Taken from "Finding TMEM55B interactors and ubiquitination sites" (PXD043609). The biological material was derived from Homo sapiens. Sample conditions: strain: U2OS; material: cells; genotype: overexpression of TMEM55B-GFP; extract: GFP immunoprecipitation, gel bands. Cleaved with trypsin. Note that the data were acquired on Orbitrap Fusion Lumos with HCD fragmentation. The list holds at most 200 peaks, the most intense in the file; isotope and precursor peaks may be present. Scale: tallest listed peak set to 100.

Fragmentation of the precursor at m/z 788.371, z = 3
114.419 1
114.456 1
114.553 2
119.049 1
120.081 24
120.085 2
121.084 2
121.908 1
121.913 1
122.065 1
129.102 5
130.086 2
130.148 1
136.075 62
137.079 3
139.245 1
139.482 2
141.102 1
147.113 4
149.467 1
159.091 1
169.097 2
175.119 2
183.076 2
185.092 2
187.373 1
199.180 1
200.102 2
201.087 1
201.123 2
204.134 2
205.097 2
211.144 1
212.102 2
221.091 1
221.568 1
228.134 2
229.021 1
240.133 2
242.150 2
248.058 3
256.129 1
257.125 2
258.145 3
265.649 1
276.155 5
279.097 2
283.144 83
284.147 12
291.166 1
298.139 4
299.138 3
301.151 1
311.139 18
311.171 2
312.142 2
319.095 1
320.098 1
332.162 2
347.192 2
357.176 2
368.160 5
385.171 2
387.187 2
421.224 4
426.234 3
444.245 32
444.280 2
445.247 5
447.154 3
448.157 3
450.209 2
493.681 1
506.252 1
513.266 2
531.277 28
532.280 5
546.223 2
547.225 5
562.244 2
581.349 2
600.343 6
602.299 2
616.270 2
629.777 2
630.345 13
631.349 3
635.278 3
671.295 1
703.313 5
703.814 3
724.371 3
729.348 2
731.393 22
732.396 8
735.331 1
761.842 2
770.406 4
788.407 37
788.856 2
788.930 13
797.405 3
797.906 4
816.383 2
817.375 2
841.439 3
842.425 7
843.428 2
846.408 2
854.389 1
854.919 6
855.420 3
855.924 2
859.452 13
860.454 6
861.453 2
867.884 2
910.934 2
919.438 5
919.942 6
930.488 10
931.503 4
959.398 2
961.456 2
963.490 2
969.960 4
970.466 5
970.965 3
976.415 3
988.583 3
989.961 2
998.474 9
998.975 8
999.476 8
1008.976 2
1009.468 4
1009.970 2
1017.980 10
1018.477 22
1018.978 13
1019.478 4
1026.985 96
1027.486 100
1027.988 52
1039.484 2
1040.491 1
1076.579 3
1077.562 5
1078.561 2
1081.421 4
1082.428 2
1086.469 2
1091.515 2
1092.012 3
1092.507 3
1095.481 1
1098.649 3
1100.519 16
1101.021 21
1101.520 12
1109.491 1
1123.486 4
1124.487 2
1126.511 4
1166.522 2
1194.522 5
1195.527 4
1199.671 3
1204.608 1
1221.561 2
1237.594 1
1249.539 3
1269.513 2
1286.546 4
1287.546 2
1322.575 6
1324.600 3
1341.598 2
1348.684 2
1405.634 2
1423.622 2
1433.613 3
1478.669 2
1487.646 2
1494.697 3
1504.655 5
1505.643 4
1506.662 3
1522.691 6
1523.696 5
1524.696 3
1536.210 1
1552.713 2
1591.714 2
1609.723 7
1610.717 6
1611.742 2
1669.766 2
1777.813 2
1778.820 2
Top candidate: YFGGTEDRLSC[+57.0215]FAQTVSPAEK
Conf.: 99%
Could also be: none found
Modified residues: carbamidomethylation on C11
Chemical formula: C103H155N27O35S
Calculated mass: 2362.0900 Da
Explained intensity: 74%
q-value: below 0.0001
Species: Homo sapiens
Fragment assignments: 147.113 -> y1; 276.155 -> y2; 347.192 -> y3; 444.245 -> y4; 531.277 -> y5; 630.345 -> y6; 731.393 -> y7; 859.452 -> y8; 930.488 -> y9; 1077.562 -> y10; 1237.594 -> y11; 797.405 -> y14^2; 854.919 -> y15^2; 919.438 -> y16^2; 969.960 -> y17^2; 998.474 -> y18^2; 1026.985 -> y19^2; 1100.519 -> y20^2; 311.139 -> b2; 368.160 -> b3; 1039.484 -> b9; 1126.511 -> b10; 1286.546 -> b11; 1433.613 -> b12; 1504.655 -> b13; 129.102 -> y1-H2O; 130.086 -> y1-NH3; 258.145 -> y2-H2O; 426.234 -> y4-H2O; 513.266 -> y5-H2O; 841.439 -> y8-H2O; 842.425 -> y8-NH3; 421.224 -> y8-H2O^2; 846.408 -> y15-NH3^2; 910.934 -> y16-NH3^2; 961.456 -> y17-NH3^2; 989.961 -> y18-NH3^2; 1017.980 -> y19-H2O^2; 1018.477 -> y19-NH3^2; 1091.515 -> y20-H2O^2; 1109.491 -> b10-NH3; 1269.513 -> b11-NH3; 283.144 -> a2; 141.102 -> PA-CO internal; 169.097 -> PA internal; 183.076 -> AE-H2O internal; 185.092 -> SP internal; 200.102 -> AQ internal; 201.087 -> AE internal; 201.123 -> LS internal; 205.097 -> FG internal; 256.129 -> SPA internal; 298.139 -> PAE internal; 301.151 -> AQT internal; 385.171 -> SPAE internal; 120.081 -> F immonium; 136.075 -> Y immonium; 121.084 -> F immonium M+1; 137.079 -> Y immonium M+1; 284.147 -> a2 M+1; 312.142 -> b2 M+1; 445.247 -> y4 M+1; 532.280 -> y5 M+1; 631.349 -> y6 M+1; 732.396 -> y7 M+1; 797.906 -> y14^2 M+1; 843.428 -> y8-NH3 M+1; 855.420 -> y15^2 M+1; 855.924 -> y15^2 M+2; 860.454 -> y8 M+1; 861.453 -> y8 M+2; 919.942 -> y16^2 M+1; 970.466 -> y17^2 M+1; 970.965 -> y17^2 M+2; 998.975 -> y18^2 M+1; 999.476 -> y18^2 M+2; 1018.978 -> y19-NH3^2 M+1; 1019.478 -> y19-NH3^2 M+2; 1027.486 -> y19^2 M+1; 1027.988 -> y19^2 M+2; 1040.491 -> b9 M+1; 1078.561 -> y10 M+1; 1092.012 -> y20-H2O^2 M+1; 1092.507 -> y20-H2O^2 M+2; 1101.021 -> y20^2 M+1; 1101.520 -> y20^2 M+2; 1287.546 -> b11 M+1